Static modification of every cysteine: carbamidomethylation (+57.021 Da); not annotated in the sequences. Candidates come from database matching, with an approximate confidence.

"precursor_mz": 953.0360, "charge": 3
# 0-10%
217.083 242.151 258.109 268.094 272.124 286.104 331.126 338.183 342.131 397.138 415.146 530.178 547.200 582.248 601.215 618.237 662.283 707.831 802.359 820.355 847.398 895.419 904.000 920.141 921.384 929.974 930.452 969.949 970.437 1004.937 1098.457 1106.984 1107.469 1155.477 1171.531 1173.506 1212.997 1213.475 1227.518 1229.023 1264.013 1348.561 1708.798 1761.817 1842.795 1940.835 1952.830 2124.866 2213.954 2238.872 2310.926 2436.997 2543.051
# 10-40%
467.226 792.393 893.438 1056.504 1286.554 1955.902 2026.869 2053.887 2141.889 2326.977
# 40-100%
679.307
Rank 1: DTSENADGQS[+79.9663]DENKDDYTIPDEYR
Certainty: secure
Also possible: -
Modifications: phosphorylation on S10
Chemical formula: C112H166N31O55P
Precursor error: -0.8 ppm
Share of listed intensity explained: 67%
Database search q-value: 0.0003
From protein: Matrin-3 (MATR3, P43243)
Peak assignments: 679.307 [y(5)+], 2141.889 [y(18)-H3PO4+], 2026.869 [y(17)-H3PO4+], 893.438 [y(7)+], 2326.977 [y(20)-H3PO4+], 792.393 [y(6)+], 1286.554 [y(10)+], 1056.504 [y(8)+], 467.226 [y(3)+], 2543.051 [y(22)-H3PO4+], 217.083 [b(2)+], 2124.866 [y(17)+], 286.104 [b(3)-H2O+], 338.183 [y(2)+], 1171.531 [y(9)+], 2310.926 [y(19)+], 415.146 [b(4)-H2O+], 618.237 [b(6)+], 331.126 [SEN internal], 530.178 [b(5)-NH3+], 547.200 [b(5)+], 601.215 [b(6)-NH3+], 582.248 [y(4)+], 342.131 [PDE internal], 662.283 [y(5)-NH3+], 707.831 [y(11)++]

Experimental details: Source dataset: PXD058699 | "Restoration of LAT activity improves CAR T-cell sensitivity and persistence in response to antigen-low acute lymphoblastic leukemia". The sample was taken from Homo sapiens. Digestion was done with trypsin. The instrument was Q Exactive HF-X. Fragment m/z values are singly charged equivalents where a charge could be assigned, and as recorded otherwise.